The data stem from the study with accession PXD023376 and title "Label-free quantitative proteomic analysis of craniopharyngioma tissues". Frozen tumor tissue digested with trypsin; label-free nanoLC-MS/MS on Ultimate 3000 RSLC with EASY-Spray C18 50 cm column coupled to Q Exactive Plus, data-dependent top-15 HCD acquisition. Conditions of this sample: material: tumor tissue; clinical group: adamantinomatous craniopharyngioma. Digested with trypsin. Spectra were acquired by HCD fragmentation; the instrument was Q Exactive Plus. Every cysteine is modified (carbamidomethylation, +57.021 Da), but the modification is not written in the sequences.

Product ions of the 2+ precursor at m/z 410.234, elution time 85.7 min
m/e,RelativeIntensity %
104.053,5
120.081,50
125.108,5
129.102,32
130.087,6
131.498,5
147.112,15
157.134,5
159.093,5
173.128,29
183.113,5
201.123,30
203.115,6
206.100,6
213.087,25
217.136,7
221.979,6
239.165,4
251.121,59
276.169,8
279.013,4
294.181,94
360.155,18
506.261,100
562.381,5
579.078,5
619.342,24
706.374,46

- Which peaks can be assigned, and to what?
  147.11 -> y1 +K, 294.18 -> y2 +F, 506.26 -> y4 +PD, 619.34 -> y5 +L, 706.37 -> y6 +S, 201.12 -> b2 +LS, 129.10 -> y1-H2O, 130.09 -> y1-NH3, 276.17 -> y2-H2O, 183.11 -> b2-H2O, 173.13 -> a2, 213.09 -> internal-PD, 360.16 -> internal-PDF, 120.08 -> immonium F

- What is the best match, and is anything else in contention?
  #1 LSLPDFK	0.99

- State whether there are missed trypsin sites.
  No missed sites.

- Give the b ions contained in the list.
  b2.

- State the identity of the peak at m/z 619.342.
  The peak at m/z 619.342 comes from y5, that is, the last 5 residues (LPDFK), charge 1+.